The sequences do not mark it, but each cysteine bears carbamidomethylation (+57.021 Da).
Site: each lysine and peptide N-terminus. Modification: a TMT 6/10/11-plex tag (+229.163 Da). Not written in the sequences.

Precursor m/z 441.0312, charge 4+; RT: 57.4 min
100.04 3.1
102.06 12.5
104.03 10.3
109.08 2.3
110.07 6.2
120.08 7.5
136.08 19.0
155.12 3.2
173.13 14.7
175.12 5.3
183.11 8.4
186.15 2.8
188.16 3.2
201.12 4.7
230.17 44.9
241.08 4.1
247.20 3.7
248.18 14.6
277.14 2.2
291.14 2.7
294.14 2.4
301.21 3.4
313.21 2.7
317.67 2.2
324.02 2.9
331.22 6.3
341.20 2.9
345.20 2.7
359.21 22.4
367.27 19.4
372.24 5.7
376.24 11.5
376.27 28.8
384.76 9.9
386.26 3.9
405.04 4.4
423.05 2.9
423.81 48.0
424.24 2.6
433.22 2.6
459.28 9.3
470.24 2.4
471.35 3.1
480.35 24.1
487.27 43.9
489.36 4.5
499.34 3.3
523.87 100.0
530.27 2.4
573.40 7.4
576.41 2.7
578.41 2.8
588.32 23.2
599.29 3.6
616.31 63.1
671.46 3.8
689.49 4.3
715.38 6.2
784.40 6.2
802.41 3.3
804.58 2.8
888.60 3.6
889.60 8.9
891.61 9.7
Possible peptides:
- EQEVSILKK (confidence 0.99)
Modifications: only the fixed ones
Chemical formula: C71[13C]12H144N15[15N]3O22
Monoisotopic mass: 1760.1016 Da
Error: -3.4 ppm
Bond coverage: 8 of 8
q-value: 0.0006
Species: Mus musculus
Labelled peaks:
ion	m/z
y1	376.27
y2++	367.27
y3++	423.81
y4++	480.35
y5++	523.87
y6++	573.40
b1	359.21
b2	487.27
b3	616.31
b4	715.38
b5	802.41
b2-NH3	470.24
b3-NH3	599.29
b5-H2O	784.40
a1	331.22
a2	459.28
a3	588.32
internal-SI-CO	173.13
internal-SI-H2O	183.11
internal-SI	201.12
internal-LK	471.35
internal-SILK	671.46
imm(E)	102.06
cleaved tag	230.17

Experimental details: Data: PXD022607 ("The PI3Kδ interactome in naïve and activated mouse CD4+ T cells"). The specimen is from Mus musculus. Experimental condition: material: CD4+ T cell blasts; extract: streptavidin affinity purification; mixed: p110δ-AviTag vs control pull-down, unstimulated vs TCR-stimulated. The proteins had been digested by trypsin. Fragmentation by HCD; spectra measured on Q Exactive Plus.